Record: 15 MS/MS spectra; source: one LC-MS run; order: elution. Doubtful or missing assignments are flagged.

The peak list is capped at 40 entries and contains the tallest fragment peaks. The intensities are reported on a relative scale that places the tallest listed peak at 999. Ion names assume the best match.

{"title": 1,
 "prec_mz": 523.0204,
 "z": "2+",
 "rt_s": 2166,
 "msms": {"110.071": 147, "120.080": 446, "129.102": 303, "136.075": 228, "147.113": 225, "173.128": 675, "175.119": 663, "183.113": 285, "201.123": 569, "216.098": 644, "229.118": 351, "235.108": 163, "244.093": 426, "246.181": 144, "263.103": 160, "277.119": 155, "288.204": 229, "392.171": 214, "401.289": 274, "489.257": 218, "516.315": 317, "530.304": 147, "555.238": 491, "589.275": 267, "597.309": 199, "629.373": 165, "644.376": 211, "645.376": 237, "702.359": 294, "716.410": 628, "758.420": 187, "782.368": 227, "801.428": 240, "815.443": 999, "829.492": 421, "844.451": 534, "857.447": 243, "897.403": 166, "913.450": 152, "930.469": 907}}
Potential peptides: unknown
Neutral mass: 1044.026 Da
Part of the spectrum fits: LDGNQDLIR/2 at m/z 522.28, with y1 175.119, b2 229.118, y2 288.204, y3 401.289, y4 516.315, y5 644.376, y6 758.420, y8 930.469

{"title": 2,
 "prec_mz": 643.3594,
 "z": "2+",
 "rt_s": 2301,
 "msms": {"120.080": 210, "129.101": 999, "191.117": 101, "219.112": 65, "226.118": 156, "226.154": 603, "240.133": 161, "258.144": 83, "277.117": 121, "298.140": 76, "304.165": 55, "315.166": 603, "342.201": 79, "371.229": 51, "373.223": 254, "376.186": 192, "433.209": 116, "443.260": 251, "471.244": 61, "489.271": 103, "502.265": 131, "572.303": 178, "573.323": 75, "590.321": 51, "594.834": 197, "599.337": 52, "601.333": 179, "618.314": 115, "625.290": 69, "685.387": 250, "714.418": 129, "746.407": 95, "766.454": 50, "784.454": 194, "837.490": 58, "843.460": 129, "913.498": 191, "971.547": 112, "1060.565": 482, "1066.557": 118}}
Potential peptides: not identified
Neutral mass: 1284.704 Da

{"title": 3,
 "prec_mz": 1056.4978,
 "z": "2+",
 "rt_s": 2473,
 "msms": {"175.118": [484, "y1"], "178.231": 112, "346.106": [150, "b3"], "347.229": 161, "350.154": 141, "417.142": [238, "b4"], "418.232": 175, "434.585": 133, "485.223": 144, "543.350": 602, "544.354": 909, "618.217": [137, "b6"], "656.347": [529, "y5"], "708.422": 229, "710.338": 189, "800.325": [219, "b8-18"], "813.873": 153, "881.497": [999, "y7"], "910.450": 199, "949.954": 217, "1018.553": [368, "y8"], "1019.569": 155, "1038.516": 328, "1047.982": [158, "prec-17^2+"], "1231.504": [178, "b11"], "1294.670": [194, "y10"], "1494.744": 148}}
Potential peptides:
1) (+42.01)-GDMANSSIEFHPKPQQQR (0.90)
Modifications: acetylation on the N-terminus
Theoretical neutral mass: 2110.9854 Da
Protein: Plasma membrane calcium-transporting ATPase 3 (ATP2B3, Q16720)
Taxon: Homo sapiens
Neutral mass: 2110.981 Da

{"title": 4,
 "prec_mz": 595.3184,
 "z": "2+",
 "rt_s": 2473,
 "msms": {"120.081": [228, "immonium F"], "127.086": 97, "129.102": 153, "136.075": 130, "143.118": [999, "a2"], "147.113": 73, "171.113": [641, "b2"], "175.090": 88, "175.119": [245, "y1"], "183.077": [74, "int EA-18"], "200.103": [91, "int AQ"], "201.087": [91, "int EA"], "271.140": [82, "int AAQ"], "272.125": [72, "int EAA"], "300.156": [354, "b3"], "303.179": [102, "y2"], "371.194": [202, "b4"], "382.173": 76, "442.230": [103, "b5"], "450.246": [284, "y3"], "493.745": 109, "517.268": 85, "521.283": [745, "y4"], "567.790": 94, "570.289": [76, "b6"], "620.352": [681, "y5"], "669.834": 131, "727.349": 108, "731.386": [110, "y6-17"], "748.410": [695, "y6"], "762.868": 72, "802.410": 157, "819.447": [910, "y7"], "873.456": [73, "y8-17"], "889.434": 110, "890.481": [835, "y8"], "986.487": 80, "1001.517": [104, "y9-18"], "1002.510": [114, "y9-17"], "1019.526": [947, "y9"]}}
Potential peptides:
1) AVEAAQVAFQR (0.99)
Modifications: none
Theoretical neutral mass: 1188.6251 Da
Protein: Retinaldehyde dehydrogenase 3 (ALDH1A3, P47895)
Taxon: Homo sapiens
Neutral mass: 1188.622 Da

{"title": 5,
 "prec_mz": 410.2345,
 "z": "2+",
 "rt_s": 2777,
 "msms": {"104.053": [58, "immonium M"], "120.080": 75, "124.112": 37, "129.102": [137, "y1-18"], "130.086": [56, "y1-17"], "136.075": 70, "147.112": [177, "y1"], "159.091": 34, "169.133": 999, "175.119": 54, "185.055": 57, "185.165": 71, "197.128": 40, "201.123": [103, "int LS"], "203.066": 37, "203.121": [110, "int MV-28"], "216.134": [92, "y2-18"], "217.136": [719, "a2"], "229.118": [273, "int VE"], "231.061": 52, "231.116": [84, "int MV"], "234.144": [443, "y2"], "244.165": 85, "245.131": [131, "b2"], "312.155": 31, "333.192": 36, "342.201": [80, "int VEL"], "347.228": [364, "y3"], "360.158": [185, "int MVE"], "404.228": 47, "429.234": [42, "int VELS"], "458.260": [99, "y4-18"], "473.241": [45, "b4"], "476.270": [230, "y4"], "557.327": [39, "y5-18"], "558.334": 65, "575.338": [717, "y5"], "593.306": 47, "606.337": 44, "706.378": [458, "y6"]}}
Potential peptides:
1) LMVELSK (0.95)
Modifications: none
Theoretical neutral mass: 818.4572 Da
Protein: T-complex protein 1 subunit epsilon (CCT5, P48643)
Taxon: Homo sapiens
Neutral mass: 818.454 Da

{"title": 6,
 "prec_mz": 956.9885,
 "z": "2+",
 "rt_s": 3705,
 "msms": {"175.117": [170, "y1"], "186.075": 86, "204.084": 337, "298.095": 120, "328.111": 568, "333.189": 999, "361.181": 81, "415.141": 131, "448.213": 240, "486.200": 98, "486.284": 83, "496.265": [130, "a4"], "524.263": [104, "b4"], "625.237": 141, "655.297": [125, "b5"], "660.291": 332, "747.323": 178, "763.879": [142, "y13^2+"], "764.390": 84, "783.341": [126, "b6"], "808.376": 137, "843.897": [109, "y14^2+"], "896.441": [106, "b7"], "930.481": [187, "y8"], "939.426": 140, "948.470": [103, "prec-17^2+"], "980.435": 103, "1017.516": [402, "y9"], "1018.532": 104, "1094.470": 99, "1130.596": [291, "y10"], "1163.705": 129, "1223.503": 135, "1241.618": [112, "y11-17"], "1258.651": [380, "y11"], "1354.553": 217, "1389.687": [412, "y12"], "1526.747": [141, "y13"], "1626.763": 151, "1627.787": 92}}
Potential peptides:
1) ILC(+57.02)HMQLSSAQVEQLR (0.90)
Modifications: carbamidomethylation on C3
Theoretical neutral mass: 1911.9659 Da
Protein: Transmembrane 9 superfamily member 1 (TM9SF1, O15321)
Taxon: Homo sapiens
Neutral mass: 1911.962 Da

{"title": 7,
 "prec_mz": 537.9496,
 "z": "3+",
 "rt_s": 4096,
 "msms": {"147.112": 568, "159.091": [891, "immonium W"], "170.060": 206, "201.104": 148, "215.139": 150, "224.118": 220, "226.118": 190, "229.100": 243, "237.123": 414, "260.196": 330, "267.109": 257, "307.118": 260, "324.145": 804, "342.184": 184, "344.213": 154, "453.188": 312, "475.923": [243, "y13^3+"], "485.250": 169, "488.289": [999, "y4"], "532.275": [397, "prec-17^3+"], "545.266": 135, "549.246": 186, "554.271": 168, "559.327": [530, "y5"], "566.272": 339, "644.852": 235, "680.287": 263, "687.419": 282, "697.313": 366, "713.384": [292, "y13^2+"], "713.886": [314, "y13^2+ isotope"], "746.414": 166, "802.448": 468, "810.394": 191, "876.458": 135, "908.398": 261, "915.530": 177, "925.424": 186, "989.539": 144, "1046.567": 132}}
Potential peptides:
1) WAFTPLHEAAQKGR (0.60)
Neutral mass: 1610.827 Da

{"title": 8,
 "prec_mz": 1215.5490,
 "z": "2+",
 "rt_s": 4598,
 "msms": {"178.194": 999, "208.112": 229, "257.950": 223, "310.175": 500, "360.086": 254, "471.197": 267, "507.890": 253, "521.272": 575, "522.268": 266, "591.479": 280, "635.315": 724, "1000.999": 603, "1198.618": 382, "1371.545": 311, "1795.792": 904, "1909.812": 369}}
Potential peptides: none found
Neutral mass: 2429.083 Da

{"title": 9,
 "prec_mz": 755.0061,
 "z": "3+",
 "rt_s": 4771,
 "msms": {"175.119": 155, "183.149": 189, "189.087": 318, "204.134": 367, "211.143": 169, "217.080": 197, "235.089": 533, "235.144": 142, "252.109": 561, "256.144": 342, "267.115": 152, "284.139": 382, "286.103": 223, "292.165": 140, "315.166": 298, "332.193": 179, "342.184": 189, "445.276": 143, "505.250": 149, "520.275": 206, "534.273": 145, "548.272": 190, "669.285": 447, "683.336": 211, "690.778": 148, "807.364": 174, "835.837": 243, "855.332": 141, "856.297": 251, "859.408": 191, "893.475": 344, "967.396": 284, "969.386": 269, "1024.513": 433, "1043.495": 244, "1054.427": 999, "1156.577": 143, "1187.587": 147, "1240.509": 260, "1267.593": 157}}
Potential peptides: no confident match
Neutral mass: 2261.996 Da
Part of the spectrum fits: GLPWSC(+57.02)SADEVMR/2 at m/z 754.33, with y1 175.119, y4 534.273, y7 807.364, y8 967.396, y9 1054.427, y10 1240.509

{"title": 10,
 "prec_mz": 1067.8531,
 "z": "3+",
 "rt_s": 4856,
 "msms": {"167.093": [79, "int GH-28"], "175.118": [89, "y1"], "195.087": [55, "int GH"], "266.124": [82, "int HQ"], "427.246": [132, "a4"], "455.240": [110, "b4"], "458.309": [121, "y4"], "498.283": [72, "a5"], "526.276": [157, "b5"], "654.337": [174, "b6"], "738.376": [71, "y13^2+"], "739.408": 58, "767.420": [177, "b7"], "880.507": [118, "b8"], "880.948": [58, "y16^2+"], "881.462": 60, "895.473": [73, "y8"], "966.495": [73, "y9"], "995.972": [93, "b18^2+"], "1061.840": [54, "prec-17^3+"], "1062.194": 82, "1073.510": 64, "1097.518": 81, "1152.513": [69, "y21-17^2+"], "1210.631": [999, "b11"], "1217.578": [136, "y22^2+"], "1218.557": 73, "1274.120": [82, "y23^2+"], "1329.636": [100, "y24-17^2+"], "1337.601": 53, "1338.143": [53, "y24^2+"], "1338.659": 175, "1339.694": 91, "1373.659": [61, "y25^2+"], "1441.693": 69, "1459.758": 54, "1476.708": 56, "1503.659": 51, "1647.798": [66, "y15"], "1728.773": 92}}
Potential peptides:
1) LFGHAQLIQSDDDIGDHQPFANAHDVLAR as its M+1 isotope (0.90)
Modifications: none
Theoretical neutral mass: 3199.5435 Da
Neutral mass: 3200.537 Da (M+1 peak)

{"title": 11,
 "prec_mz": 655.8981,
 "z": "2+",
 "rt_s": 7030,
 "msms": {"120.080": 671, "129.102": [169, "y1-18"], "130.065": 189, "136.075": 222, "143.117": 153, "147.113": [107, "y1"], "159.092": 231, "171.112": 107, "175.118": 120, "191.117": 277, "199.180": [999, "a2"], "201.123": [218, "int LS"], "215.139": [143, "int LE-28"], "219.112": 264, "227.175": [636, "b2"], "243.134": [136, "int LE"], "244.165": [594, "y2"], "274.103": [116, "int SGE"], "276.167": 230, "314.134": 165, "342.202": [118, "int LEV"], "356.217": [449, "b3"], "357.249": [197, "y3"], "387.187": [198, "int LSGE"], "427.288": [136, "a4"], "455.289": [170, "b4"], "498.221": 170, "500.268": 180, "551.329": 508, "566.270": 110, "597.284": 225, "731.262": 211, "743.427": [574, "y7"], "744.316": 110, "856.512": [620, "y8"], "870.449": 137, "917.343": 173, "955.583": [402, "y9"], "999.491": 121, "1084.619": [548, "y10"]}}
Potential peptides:
1) LLEVLSGEILPK (0.90)
Modifications: none
Theoretical neutral mass: 1309.7857 Da
Neutral mass: 1309.782 Da
Likely interfering peptide: KPDC(+57.02)DDWESGLNAMEC(+57.02)ALHLEK/4 at m/z 655.29, with b6 731.262, y7 870.449, b7 917.343, y8 999.491

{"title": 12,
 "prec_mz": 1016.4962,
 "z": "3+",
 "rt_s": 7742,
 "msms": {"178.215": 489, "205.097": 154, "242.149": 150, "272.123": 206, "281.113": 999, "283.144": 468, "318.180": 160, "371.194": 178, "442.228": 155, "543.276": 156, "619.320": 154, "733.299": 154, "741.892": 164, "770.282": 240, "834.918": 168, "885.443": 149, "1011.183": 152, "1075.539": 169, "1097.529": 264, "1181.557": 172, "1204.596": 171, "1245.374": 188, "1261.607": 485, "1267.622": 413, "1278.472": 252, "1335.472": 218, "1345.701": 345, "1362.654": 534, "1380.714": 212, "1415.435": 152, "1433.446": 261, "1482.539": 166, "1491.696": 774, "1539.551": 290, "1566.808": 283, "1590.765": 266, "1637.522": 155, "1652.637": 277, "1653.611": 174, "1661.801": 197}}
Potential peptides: no peptide assigned
Neutral mass: 3046.467 Da

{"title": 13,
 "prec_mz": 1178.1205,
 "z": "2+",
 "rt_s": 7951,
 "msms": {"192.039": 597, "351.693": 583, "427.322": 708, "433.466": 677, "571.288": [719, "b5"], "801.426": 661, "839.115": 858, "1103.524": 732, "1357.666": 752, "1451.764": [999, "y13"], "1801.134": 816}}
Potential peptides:
1) VNDKNPHVALYALEVMESVVK (0.60)
Neutral mass: 2354.226 Da

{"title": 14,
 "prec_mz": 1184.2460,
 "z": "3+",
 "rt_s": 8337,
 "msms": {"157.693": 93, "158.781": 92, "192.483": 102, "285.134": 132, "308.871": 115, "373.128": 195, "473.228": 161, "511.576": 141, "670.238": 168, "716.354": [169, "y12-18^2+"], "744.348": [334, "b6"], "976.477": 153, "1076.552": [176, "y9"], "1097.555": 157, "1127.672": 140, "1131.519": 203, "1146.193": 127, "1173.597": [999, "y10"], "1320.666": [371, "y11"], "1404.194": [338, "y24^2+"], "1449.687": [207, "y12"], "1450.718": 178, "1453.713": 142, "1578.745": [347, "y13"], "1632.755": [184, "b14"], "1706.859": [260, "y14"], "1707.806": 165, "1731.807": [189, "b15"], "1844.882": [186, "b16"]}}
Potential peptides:
1) FSQMLHPIFEEASDVIKEEFPNENQVVFAR (0.90)
Modifications: none
Theoretical neutral mass: 3549.7239 Da
Protein: Endoplasmic reticulum resident protein 44 (ERP44, Q9BS26)
Taxon: Homo sapiens
Neutral mass: 3549.716 Da

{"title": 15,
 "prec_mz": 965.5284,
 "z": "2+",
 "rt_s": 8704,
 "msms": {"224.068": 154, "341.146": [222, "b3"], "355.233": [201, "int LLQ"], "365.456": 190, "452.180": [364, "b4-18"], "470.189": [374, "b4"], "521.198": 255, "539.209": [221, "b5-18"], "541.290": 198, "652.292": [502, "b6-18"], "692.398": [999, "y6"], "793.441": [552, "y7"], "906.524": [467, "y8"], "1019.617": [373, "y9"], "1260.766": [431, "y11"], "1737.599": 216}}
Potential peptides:
1) (-17.03)-QQTESLLQLLTPAYITK (0.90)
Modifications: cyclisation to pyroglutamate on the N-terminus
Theoretical neutral mass: 1929.0459 Da
Protein: Sentrin-specific protease 8 (SENP8, Q96LD8)
Taxon: Homo sapiens
Neutral mass: 1929.042 Da

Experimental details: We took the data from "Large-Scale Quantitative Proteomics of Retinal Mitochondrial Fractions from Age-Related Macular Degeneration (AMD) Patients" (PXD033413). The sample was obtained from Homo sapiens. Sample conditions: material: retinal pigment epithelium, organelle-enriched fraction; clinical group: early AMD (Minnesota Grading System stage 2). Peptides were produced with trypsin as the protease. The instrument used was Orbitrap Fusion Lumos.